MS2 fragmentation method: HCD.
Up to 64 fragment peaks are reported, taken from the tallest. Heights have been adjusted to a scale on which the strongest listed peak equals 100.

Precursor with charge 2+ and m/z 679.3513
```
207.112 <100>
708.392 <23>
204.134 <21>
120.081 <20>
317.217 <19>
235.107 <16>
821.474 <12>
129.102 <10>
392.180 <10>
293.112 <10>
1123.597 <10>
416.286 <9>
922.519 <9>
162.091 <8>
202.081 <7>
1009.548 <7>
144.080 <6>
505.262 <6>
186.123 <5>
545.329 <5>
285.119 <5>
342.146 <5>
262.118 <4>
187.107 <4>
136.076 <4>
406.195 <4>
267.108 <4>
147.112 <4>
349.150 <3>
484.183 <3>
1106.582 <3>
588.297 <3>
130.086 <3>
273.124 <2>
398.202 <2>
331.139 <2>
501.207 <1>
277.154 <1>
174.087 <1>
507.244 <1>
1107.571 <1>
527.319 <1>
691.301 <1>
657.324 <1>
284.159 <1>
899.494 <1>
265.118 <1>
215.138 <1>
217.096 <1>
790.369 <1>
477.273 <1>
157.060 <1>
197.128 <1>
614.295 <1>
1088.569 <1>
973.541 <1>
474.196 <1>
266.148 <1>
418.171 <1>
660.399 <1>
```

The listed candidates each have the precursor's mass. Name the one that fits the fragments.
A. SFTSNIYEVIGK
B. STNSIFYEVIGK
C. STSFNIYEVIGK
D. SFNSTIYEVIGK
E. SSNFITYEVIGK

D: SFNSTIYEVIGK. How many b and y ions does each candidate match? 9 for A, 6 for B, 7 for C, 12 for D and 7 for E.

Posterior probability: 0.99
Peak annotations: 147.112 is y1, 204.134 is y2, 317.217 is y3, 416.286 is y4, 545.329 is y5, 708.392 is y6, 821.474 is y7, 922.519 is y8, 1009.548 is y9, 1123.597 is y10, 235.107 is b2, 349.150 is b3, 129.102 is y1-H2O, 130.086 is y1-NH3, 186.123 is y2-H2O, 187.107 is y2-NH3, 527.319 is y5-H2O, 217.096 is b2-H2O, 331.139 is b3-H2O, 418.171 is b4-H2O, 207.112 is a2, 174.087 is internal-NS-CO, 197.128 is internal-TI-H2O, 202.081 is internal-NS, 215.138 is internal-TI, 262.118 is internal-FN, 265.118 is internal-YE-CO, 277.154 is internal-IY, 293.112 is internal-YE, 392.180 is internal-YEV, 406.195 is internal-IYE, 505.262 is internal-IYEV, 507.244 is internal-TIYE, 120.081 is imm(F), 136.076 is imm(Y)